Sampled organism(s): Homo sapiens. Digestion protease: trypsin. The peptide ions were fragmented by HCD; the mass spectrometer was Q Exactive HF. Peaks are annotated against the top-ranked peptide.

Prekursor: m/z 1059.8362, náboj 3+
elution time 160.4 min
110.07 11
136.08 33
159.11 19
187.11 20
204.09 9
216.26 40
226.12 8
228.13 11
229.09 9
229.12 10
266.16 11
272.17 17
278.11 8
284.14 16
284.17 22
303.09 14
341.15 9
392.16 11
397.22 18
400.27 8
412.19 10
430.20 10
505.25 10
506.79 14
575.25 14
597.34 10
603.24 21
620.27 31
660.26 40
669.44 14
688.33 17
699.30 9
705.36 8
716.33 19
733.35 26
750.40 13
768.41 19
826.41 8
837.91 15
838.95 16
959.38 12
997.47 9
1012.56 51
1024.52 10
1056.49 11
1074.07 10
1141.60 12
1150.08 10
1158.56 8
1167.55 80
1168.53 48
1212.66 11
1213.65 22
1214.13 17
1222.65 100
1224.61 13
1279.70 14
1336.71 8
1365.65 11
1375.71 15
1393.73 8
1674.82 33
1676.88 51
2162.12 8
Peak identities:
272.17  y2
400.27  y3
669.44  y6
1012.56  y9
506.79  y9²⁺
1141.60  y10
1212.66  y11
1375.71  y12
1674.82  y15
837.91  y15²⁺
997.47  y18²⁺
1167.55  y21²⁺
1365.65  y24²⁺
187.11  b2
430.20  b5-H2O
826.41  b8-H2O
159.11  a2
341.15  internal PQD
660.26  internal PQDGFD
136.08  Imm-Y
Top hit: SVSSSPWLPQDGFDPSDYAEPMDAVVKPR
How sure: 0.90
Runners-up: none
Modified residues: none
Elemental formula: C141H209N35O47S
Theoretical neutral mass: 3176.4761 Da
Precursor mass error: +3.4 ppm
Matched intensity: 36%
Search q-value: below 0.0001
Species: Homo sapiens
Measured neutral mass: 3176.487 Da